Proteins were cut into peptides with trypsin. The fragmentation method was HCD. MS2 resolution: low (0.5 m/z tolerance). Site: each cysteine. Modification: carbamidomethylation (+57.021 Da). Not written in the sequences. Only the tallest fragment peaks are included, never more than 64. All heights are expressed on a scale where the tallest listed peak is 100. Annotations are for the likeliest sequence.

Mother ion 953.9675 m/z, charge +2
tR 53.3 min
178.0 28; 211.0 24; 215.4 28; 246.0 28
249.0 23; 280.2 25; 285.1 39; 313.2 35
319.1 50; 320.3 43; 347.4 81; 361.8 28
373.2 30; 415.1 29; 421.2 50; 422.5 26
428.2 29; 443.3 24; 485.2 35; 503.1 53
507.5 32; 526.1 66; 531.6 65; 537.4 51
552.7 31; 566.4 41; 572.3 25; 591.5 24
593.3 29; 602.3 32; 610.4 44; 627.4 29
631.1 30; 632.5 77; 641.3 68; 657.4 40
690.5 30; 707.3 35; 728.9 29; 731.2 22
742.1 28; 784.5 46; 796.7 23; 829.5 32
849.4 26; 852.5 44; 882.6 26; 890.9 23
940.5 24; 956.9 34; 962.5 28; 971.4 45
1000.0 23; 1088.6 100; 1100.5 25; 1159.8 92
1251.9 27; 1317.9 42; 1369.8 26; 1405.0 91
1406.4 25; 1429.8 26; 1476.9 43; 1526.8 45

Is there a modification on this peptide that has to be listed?
Yes, the peptide carries oxidation on M4.

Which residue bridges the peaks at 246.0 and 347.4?
Gap 101.4: threonine (T), residue mass 101.0.

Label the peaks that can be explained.
y2 = 246.0, y3 = 347.4, y5 = 531.6, y6 = 632.5, y10 = 1088.6, y11 = 1159.8, y12++ = 631.1, y13 = 1317.9, y14 = 1405.0, b3 = 285.1, b6-H2O = 572.3, b15-H2O = 1429.8

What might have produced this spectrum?
1. INGM(ox)ASGTANQDVTALTAR	0.99

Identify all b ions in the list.
b3.